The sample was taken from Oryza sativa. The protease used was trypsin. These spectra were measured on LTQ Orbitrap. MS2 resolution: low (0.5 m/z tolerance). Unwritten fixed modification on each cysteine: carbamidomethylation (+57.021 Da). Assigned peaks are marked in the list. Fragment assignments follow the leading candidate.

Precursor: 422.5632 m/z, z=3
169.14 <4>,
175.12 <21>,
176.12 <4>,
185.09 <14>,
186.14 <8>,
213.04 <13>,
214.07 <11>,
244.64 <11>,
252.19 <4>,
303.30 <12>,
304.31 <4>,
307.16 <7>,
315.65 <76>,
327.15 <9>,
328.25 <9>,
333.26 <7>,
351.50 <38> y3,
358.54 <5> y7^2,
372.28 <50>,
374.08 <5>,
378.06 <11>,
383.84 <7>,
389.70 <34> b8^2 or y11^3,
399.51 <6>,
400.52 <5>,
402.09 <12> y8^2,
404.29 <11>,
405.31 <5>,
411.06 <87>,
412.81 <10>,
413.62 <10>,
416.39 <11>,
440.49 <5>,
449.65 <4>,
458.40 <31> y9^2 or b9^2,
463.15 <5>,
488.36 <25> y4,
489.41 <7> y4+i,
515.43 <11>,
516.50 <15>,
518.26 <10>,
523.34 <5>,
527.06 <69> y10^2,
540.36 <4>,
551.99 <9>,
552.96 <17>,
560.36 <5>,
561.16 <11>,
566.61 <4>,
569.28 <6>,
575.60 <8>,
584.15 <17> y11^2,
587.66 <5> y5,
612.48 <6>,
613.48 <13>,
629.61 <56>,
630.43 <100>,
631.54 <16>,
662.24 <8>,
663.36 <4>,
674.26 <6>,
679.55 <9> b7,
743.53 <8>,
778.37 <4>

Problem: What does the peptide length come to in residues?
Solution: A total of 12 residues.

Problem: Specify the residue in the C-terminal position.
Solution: Lysine [K].

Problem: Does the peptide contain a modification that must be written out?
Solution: Modifications to report: none.

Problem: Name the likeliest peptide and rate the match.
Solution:
* VNHLSGAVHFGK, very strong, 99%

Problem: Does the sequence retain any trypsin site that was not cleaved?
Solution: It has none.

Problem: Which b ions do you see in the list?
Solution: b7.

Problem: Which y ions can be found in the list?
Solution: y3, y4, y5, y7, y8, y10 and y11.